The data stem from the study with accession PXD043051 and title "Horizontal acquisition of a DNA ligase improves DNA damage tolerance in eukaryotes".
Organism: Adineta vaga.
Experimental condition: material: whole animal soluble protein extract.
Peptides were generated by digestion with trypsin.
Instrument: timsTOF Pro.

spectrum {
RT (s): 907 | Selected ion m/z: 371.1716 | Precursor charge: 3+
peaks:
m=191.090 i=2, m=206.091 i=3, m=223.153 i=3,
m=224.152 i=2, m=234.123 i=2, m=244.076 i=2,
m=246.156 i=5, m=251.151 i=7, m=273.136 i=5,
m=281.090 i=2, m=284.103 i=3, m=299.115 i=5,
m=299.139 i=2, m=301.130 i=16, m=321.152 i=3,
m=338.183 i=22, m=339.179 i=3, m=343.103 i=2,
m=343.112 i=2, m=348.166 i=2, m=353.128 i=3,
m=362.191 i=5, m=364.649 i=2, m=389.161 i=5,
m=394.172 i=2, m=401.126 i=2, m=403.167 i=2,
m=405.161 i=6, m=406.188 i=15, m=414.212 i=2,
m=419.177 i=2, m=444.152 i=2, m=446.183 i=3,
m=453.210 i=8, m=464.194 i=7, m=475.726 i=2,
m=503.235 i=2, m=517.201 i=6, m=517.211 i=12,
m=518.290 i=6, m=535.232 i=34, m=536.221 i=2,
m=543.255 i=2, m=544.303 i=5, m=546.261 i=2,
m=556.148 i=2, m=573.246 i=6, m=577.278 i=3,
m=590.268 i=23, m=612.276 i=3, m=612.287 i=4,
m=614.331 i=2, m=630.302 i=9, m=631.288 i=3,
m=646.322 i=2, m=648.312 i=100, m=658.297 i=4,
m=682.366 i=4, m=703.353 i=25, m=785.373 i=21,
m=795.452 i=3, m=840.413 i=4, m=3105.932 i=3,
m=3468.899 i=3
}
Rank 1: YYHLEC[Carbamidomethyl]AR (99%)
Formula: C49H70N14O14S; Theoretical neutral mass: 1110.4917 Da; Precursor neutral mass: 1110.493 Da; Order taken from the database: A7-R8
Labelled peaks: 648.312 = y5, 535.232 = y4, 785.373 = y6, 301.130 = int(YH), 406.188 = y3, 630.302 = y5-18, 251.151 = int(HL), 464.194 = b3, 273.136 = int(YH-28), 246.156 = y2, 389.161 = y3-17, 577.278 = b4, 631.288 = y5-17, 446.183 = b3-18, 403.167 = int(LEC[Carbamidomethyl]), 543.255 = int(YHLE), 414.212 = int(YHL), 299.139 = a2